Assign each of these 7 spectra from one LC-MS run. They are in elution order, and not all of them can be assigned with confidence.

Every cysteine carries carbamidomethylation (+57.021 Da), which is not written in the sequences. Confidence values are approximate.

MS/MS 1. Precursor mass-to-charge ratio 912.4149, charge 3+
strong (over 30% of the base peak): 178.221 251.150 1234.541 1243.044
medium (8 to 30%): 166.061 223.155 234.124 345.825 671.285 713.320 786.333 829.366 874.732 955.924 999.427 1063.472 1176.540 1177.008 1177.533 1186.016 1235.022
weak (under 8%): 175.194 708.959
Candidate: LHPESK(+114.04)DDKHGSYEDAVHSGALND
P(correct): 0.35
Runners-up: LHPESKDDK(+114.04)HGSYEDAVHSGALND [0.25]
Localization is not certain.
Peaks accounted for, assuming the first:
ion	m/z
a2	223.155
b2	251.150
y7	713.320
y15 2+	786.333
y21-NH3 2+	1186.016
y22-NH3 2+	1234.541
y22 2+	1243.044

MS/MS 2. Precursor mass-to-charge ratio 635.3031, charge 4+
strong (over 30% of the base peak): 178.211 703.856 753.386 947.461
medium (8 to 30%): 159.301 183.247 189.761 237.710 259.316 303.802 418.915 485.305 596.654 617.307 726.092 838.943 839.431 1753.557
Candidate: AK(+114.04)CDVDETVSSATLSEETEKPK
P(correct): 0.60
Peaks accounted for:
ion	m/z
y13 2+	703.856
y14 2+	753.386
y8	947.461

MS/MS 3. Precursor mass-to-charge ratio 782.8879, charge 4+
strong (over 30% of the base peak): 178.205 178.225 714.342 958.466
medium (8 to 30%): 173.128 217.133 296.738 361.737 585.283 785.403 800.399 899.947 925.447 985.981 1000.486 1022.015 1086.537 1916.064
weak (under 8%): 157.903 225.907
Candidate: SINK(+114.04)LDSPDPFKLNDPFQPFPGNDSPK
P(correct): 0.50
Runners-up: SINKLDSPDPFK(+114.04)LNDPFQPFPGNDSPK [0.10]
Localization is not certain.
Peaks accounted for, assuming the first:
ion	m/z
a2	173.128
y7	714.342
b6	785.403
b15 2+	899.947
y9	958.466
b17 2+	1022.015
y10	1086.537

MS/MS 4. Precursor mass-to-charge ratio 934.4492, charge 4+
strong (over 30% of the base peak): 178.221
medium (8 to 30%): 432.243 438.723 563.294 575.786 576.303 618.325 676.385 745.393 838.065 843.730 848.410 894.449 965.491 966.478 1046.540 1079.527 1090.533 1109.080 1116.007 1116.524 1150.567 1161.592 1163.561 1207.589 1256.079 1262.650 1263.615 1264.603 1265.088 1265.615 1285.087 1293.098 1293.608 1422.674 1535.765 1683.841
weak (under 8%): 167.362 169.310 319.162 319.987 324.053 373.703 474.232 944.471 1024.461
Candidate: HTGPGILSMANAGPNTNGSQFFICTAK(+114.04)TEWLDGK
P(correct): 0.90
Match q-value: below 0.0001; From protein: Peptidyl-prolyl cis-trans isomerase A (PPIA, P62937); Residues: 92-125
Peaks accounted for:
ion	m/z
y3	319.162
y4	432.243
b9-H2O 2+	438.723
b6	563.294
b12 2+	575.786
y5	618.325
b7	676.385
b8-H2O	745.393
y7	848.410
b9	894.449
b10	965.491
b11	1079.527
y8	1090.533
b12	1150.567
y9	1161.592
b13	1207.589
y21-NH3 2+	1256.079
y10	1262.650
y21 2+	1264.603
y22 2+	1293.098
y22 2+ iso1	1293.608
y11	1422.674
y12	1535.765

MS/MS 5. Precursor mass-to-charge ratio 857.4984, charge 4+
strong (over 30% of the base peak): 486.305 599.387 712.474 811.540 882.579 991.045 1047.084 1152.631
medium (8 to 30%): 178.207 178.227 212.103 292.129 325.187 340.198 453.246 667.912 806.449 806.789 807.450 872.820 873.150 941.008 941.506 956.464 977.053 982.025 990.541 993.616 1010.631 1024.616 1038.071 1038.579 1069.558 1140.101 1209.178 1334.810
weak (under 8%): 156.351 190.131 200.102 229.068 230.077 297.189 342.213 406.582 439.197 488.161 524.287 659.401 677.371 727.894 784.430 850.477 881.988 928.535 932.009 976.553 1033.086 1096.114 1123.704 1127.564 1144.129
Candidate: NDEELNKLLGKVTIAQGGVLPNIQAVLLPK(+114.04)K
P(correct): 0.98
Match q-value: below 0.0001
Peaks accounted for:
ion	m/z
internal-AQ	200.102
internal-PN	212.103
b2	230.077
internal-LPN	325.187
internal-PK(+114.04)	340.198
internal-PNIQ	453.246
y3	486.305
b4	488.161
y4	599.387
y11-NH3 2+	659.401
y11 2+	667.912
b12 2+	677.371
y5	712.474
b13 2+	727.894
b14 2+	784.430
b23 3+	806.449
b23 3+ iso1	806.789
y6	811.540
b25 3+	872.820
b25 3+ iso1	873.150
y7	882.579
b18-H2O 2+	932.009
b18 2+	941.008
b18 2+ iso1	941.506
b8	956.464
b19-NH3 2+	982.025
b19 2+	990.541
b19 2+ iso1	991.045
y8-NH3	993.616
y8	1010.631
b20-H2O 2+	1038.071
b20-NH3 2+	1038.579
b20 2+	1047.084
b9	1069.558
y9	1123.704
b22-NH3 2+	1144.129
b22 2+	1152.631
b23 2+	1209.178
y11	1334.810

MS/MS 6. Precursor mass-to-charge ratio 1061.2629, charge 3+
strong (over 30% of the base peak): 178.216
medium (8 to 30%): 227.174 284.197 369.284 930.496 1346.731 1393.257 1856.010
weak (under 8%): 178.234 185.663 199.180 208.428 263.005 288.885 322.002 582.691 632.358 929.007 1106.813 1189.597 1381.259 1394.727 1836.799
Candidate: ILGIPVIVTEQYPK(+114.04)GLGSTVQEIDLTGVK
P(correct): 0.60
Peaks accounted for:
ion	m/z
a2	199.180
b2	227.174
b3	284.197
y6	632.358
y13	1346.731
b25-NH3 2+	1381.259
y25 2+	1393.257
y17	1856.010

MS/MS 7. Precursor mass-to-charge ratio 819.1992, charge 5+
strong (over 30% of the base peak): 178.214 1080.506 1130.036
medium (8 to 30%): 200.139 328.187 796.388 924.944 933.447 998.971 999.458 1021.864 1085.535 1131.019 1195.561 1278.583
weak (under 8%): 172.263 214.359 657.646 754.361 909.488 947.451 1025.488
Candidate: VDIVAINDPFIDLNYMVYMFQYDSTHGK(+114.04)FHGTVK
P(correct): 0.35
Runners-up: VDIVAINDPFIDLNYMVYMFQYDSTHGKFHGTVK(+114.04) [0.25]
Localization is not certain.
Peaks accounted for, assuming the first:
ion	m/z
b3	328.187
y15-NH3 2+	924.944
y15 2+	933.447
y16 2+	998.971
y17 2+	1080.506
y18 2+	1130.036
y19 2+	1195.561

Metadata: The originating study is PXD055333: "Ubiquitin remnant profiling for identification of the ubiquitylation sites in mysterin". The sample under study is from Homo sapiens. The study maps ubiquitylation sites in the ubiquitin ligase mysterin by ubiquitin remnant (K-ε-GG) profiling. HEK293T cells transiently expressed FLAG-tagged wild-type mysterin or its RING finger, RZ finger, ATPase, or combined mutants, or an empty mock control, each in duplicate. Sample conditions: strain: HEK293T; material: cells; genotype: mysterin RING finger mutant (H4014N) overexpression; extract: K-ε-GG ubiquitin remnant peptide enrichment. The digestion used trypsin. Instrument: Orbitrap Fusion Lumos (fragmentation by HCD).